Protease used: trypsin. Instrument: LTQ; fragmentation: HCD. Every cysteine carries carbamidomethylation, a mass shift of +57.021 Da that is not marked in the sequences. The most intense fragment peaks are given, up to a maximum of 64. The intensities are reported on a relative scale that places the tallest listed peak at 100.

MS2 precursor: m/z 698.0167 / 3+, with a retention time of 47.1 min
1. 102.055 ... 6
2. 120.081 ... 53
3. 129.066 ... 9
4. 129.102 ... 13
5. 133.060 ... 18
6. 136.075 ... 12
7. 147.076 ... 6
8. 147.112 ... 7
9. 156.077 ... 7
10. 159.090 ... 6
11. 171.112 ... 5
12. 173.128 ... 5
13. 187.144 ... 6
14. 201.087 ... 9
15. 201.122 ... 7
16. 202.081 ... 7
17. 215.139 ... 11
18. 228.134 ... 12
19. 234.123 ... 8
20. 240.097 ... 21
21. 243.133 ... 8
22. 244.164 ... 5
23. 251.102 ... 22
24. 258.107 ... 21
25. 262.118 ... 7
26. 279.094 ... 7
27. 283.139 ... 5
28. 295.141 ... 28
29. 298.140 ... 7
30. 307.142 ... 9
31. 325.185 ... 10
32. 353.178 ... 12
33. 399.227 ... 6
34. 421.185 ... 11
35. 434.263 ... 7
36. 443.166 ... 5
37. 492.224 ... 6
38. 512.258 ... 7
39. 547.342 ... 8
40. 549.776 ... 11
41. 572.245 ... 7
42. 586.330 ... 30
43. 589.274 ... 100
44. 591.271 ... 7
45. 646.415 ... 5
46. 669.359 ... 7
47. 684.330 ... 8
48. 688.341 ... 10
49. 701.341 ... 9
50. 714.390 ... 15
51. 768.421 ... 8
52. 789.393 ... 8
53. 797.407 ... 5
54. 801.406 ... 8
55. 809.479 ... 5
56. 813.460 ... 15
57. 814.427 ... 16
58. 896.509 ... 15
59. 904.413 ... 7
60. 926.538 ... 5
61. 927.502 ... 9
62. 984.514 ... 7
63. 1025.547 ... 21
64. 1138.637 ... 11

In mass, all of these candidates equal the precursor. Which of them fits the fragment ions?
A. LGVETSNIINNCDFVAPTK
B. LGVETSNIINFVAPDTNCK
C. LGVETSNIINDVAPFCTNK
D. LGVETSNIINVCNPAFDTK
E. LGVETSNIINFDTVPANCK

Option E.

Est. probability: 99%
Peak identities: {"immonium E": 102.055, "immonium F": 120.081, "y1-H2O": 129.102, "y1": 147.112, "b2": 171.112, "int(PAN)": 283.139, "y5²⁺": 295.141, "y2": 307.142, "b4": 399.227, "y3": 421.185, "int(PANC)": 443.166, "y4": 492.224, "y5-NH3": 572.245, "y5": 589.274, "y6": 688.341, "b7": 701.341, "y7": 789.393, "b8-NH3": 797.407, "b8": 814.427, "y8": 904.413, "b9": 927.502}